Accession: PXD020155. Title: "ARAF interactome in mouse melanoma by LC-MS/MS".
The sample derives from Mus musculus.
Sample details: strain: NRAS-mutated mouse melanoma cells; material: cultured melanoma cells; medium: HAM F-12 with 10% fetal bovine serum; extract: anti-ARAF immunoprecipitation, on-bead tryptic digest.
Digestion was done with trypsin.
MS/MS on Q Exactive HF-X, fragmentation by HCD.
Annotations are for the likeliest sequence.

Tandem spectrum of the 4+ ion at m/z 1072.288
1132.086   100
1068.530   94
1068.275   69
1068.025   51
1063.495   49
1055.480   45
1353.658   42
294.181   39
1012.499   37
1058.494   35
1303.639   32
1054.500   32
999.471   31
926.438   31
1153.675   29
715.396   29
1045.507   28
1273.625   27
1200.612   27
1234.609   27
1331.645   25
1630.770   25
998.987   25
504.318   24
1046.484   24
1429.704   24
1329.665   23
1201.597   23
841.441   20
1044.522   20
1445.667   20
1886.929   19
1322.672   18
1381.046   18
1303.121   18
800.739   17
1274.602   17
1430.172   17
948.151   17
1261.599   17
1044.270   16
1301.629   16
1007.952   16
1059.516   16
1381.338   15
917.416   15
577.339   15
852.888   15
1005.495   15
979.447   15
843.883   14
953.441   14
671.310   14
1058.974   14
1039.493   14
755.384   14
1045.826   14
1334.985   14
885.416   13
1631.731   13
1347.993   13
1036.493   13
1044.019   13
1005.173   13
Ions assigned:
y2: 294.181
y4: 504.318
y10^2: 577.339
y12^2: 715.396
y20^3: 800.739
y14^2: 841.441
b18-18^2: 885.416
y27^3: 1005.173
b20^2: 1012.499
prec-17^4: 1068.025
prec-17^4 isotope: 1068.275
prec-17^4 2nd isotope: 1068.530
y19^2: 1132.086
y10: 1153.675
y20^2: 1200.612
b35^3: 1261.599
b12: 1273.625
b25^2: 1303.121
b37^3: 1331.645
y37^3: 1353.658
b14: 1445.667
b19: 1886.929
Potential peptides: {"NLGSVDFPRTADGDLAGTVHPQLQDHDFEPLRPGEPIFK": "90%"}
PTMs: none
Elemental formula: C191H289N53O60
Matched intensity: 46%
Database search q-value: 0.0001
Protein match: N-acyl-aromatic-L-amino acid amidohydrolase (carboxylate-forming) (Acy3, Q91XE4)
Residues: 224-262
Protein's organism: Mus musculus
Precursor neutral mass: 4285.123 Da
Stretches of unproven order: N1-L2, G3-D12, G13-D14, L15-V19, P21-D25, H26-D27, F28-E29, P30-E35, P36-I37, F38-K39